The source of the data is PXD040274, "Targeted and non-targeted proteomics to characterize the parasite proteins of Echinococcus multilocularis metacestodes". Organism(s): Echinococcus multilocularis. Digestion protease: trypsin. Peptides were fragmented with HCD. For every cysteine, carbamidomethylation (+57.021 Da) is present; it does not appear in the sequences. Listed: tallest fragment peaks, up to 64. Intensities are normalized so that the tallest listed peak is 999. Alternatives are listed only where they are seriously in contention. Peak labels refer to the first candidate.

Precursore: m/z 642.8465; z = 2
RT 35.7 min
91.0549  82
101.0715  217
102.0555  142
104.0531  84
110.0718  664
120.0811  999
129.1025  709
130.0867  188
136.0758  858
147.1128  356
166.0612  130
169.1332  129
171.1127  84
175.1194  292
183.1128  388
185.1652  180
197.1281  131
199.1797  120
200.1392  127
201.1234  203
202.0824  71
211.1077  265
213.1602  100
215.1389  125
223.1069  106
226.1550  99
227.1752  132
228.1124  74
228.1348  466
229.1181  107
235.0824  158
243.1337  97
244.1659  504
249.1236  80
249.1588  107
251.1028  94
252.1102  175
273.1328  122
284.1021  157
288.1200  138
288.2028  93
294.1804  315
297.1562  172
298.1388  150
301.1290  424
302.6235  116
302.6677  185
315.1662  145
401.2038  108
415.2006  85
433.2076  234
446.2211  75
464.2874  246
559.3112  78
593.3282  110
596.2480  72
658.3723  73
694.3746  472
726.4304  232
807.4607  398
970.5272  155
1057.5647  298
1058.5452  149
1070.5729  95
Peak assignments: imm. E at 102.0555, imm. F at 120.0811, y1-H2O at 129.1025, y1-NH3 at 130.0867, imm. Y at 136.0758, y1 at 147.1128, int(GL) at 171.1127, int(IT-H2O) at 197.1281, a2 at 200.1392, int(NS) at 202.0824, b2-NH3 at 211.1077, int(IT) at 215.1389, int(SY-CO) at 223.1069, b2 at 228.1348, int(SY) at 251.1028, int(TEG) at 288.1200, y2 at 294.1804, b3-H2O at 297.1562, b3-NH3 at 298.1388, b3 at 315.1662, int(ITEG) at 401.2038, y4 at 464.2874, y5 at 593.3282, y6 at 694.3746, y7 at 807.4607, y8 at 970.5272, y9 at 1057.5647
Call: LNSYITEGLFK, 99%
Chemical formula: C60H93N13O18
Calculated mass: 1283.6762 Da
Precursor error: +1.8 ppm
Intensity explained: 54%
Backbone bonds with an ion: 8 of 10
From protein: Expressed conserved protein (EmuJ_000573000, A0A068Y567)
Residues: 186-196